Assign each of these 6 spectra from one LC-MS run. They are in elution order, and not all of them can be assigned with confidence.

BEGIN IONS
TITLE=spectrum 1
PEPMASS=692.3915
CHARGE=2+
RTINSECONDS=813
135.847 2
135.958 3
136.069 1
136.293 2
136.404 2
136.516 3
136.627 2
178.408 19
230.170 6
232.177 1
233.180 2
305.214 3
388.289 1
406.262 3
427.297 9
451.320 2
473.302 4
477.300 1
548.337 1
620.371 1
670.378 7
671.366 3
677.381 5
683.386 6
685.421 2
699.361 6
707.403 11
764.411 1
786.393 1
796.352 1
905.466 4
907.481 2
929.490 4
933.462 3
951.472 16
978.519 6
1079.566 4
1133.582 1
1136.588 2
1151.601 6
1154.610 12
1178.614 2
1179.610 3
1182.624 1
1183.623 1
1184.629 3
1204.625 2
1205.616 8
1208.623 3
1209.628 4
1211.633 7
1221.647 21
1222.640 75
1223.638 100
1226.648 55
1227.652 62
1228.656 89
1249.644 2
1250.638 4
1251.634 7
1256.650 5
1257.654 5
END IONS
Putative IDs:
- [TMTpro]-TAAESFK[TMTpro] plus a sodium ion in place of a proton (+21.982 Da), site not determined: low
Identified fragments: intact tag = 305.214; b(1) = 406.262; y(1) = 451.320; b(2) = 477.300; b(3) = 548.337; a(4) = 671.366; p-H2O 2+ = 683.386; y(3) = 685.421; b(4) = 699.361; b(5) = 786.393; a(6) = 905.466; y(5) = 907.481; b(6) = 933.462; y(6) = 978.519

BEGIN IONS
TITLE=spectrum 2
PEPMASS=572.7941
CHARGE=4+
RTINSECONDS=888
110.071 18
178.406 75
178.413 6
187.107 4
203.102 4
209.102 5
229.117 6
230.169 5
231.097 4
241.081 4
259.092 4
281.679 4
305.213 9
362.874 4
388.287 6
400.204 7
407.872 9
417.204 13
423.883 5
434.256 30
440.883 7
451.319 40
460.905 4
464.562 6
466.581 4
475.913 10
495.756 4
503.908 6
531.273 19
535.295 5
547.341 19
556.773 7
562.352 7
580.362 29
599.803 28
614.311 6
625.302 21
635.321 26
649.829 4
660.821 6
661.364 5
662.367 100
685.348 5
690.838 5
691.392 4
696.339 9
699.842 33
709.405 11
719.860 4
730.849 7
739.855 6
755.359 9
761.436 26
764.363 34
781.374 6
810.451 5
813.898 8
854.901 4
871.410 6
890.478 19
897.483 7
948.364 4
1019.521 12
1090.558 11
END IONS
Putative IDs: unidentified

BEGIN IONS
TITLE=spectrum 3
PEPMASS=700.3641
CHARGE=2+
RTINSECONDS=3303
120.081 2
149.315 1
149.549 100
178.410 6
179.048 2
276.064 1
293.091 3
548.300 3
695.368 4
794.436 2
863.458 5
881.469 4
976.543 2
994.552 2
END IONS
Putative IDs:
- [TMTpro]-NEFVSLINC[Carbamidomethyl]: very high
PTMs: a TMTpro tag on the N-terminus and carbamidomethylation on C9
Elemental formula: C55[13C]7H99N13[15N]2O19S
Theoretical neutral mass: 1398.7138 Da
Order not fixed by the main ion series: N1-E2
Identified fragments: imm(F) = 120.081; y(1) = 179.048; y(2)-NH3 = 276.064; y(2) = 293.091; b(2) = 548.300; b(3) = 695.368; b(4) = 794.436; b(5)-H2O = 863.458; b(5) = 881.469; b(6)-H2O = 976.543; b(6) = 994.552

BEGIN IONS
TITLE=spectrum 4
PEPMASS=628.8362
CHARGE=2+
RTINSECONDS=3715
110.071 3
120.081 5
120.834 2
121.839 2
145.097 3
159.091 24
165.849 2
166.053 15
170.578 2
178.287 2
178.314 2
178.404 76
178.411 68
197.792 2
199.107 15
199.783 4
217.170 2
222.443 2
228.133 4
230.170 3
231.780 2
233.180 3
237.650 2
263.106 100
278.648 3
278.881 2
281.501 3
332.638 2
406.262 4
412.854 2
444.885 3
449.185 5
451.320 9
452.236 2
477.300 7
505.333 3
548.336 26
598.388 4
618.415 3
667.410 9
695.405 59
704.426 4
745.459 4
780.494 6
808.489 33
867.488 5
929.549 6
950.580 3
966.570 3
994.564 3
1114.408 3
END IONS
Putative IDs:
- [TMTpro]-TAAFIWPM[Oxidation]: very high
PTMs: a TMTpro tag on the N-terminus and oxidation on M8
Elemental formula: C54[13C]7H90N10[15N]2O14S
Theoretical neutral mass: 1255.6596 Da
Order not fixed by the main ion series: none
Identified fragments: imm(F) = 120.081; imm(W) = 159.091; y(1) = 166.053; y(2)-CH4SO = 199.107; y(2) = 263.106; b(1) = 406.262; y(3) = 449.185; b(2) = 477.300; b(3) = 548.336; a(4) = 667.410; b(4) = 695.405; a(5) = 780.494; b(5) = 808.489; a(6) = 966.570; b(6) = 994.564

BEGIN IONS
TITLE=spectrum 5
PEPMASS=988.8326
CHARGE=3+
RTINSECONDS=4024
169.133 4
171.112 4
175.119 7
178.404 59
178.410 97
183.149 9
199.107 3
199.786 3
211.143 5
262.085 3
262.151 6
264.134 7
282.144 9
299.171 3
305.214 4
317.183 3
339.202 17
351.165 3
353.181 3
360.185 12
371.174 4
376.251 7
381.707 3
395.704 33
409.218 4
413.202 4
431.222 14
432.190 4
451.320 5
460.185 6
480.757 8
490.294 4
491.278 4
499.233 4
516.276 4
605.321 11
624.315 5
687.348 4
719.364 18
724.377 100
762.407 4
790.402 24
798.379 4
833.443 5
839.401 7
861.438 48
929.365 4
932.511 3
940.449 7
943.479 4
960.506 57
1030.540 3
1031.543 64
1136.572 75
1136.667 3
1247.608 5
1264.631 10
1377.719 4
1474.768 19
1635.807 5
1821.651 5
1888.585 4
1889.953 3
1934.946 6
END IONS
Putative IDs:
- [TMTpro]-ANN[Deamidated]NAAVAPTTC[Carbamidomethyl]PLQPVTDPFAFSR: low
- [TMTpro]-AN[Deamidated]NNAAVAPTTC[Carbamidomethyl]PLQPVTDPFAFSR: low
Identified fragments (top candidate): internal AV = 171.112; y(1) = 175.119; internal PL-CO = 183.149; internal PT = 199.107; internal PL = 211.143; internal TC[Carbamidomethyl] = 262.085; y(2) = 262.151; intact tag = 305.214; internal PLQ = 339.202; internal C[Carbamidomethyl]PL = 371.174; b(1) = 376.251; y(3) = 409.218; internal PVTD = 413.202; internal PTTC[Carbamidomethyl] = 460.185; b(2) = 490.294; internal C[Carbamidomethyl]PLQ = 499.233; b(3) = 605.321; b(4) = 719.364; y(6) = 724.377; a(5) = 762.407; b(5) = 790.402; a(6) = 833.443; y(7) = 839.401; b(6) = 861.438; a(7) = 932.511; y(8) = 940.449; b(7)-NH3 = 943.479; b(7) = 960.506; b(8) = 1031.543; y(10) = 1136.572; y(11)-NH3 = 1247.608; y(11) = 1264.631; y(12) = 1377.719; y(13) = 1474.768

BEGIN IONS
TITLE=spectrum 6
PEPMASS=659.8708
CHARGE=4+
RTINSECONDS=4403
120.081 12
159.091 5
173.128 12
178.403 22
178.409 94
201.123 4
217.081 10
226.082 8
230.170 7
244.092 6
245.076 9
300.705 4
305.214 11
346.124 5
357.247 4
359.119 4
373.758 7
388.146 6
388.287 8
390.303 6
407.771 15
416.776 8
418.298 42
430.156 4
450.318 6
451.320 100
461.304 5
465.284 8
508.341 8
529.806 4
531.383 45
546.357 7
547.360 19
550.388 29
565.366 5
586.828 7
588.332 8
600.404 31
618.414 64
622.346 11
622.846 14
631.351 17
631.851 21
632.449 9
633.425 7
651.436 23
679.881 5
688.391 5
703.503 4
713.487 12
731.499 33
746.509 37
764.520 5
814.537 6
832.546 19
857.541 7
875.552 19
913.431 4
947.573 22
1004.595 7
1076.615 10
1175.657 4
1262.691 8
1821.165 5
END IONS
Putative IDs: no confident match

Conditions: The sample originates from Homo sapiens. The peptides come from proteins digested with trypsin. Data were collected with HCD fragmentation on Orbitrap Fusion Lumos.